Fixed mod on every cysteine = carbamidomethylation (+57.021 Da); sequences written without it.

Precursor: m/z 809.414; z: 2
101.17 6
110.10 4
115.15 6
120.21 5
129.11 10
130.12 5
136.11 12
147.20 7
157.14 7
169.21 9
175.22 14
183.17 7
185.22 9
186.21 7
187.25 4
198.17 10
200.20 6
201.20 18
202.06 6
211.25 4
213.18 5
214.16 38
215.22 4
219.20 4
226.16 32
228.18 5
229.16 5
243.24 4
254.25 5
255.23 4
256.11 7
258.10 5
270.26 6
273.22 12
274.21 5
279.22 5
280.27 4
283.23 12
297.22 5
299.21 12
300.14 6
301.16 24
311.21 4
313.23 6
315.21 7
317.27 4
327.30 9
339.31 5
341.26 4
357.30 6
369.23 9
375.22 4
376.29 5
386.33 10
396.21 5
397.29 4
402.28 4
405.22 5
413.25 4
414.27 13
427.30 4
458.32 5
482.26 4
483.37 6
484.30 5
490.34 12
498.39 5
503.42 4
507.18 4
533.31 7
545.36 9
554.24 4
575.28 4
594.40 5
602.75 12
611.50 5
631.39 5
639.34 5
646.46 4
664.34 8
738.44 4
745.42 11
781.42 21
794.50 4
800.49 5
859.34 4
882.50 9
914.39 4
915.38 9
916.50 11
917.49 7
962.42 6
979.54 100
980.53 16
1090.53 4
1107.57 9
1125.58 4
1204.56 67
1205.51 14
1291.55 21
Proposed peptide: GGVISPQPAFMQMVR
Conf.: 99%
Runners-up: none
Elemental formula: C71H116N20O19S2; Monoisotopic mass: 1616.8167 Da; Matched intensity: 46%; Bonds covered: 12 of 14; Measured neutral mass: 1616.813 Da
Labelled peaks:
979.54 y8
1204.56 y10
214.16 b3
1291.55 y11
980.53 y8 isotope
1205.51 y10 isotope
175.22 y1
414.27 b5
299.21 a4
602.75 y10^2
490.34 y8^2
386.33 a5
327.30 b4
1107.57 y9
882.50 y7
664.34 y5
157.14 y1-18
533.31 y4
483.37 a6
115.15 b2
396.21 b5-18
405.22 y3
120.21 imm. F
639.34 b7
800.49 precursor-18^2
274.21 y2
794.50 y6-17
1090.53 y9-17

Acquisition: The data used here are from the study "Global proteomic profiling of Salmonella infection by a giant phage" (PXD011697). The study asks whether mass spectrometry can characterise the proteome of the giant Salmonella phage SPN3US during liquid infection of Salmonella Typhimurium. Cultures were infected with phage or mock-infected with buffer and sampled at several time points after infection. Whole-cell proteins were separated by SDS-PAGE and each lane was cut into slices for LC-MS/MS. Experimental condition: organism: Salmonella enterica serovar Typhimurium; material: cells; medium: M9CA medium with glucose. The sample was digested using trypsin. For these measurements the instrument was Orbitrap Fusion Lumos. Fragment m/z values are accurate only to about 0.5.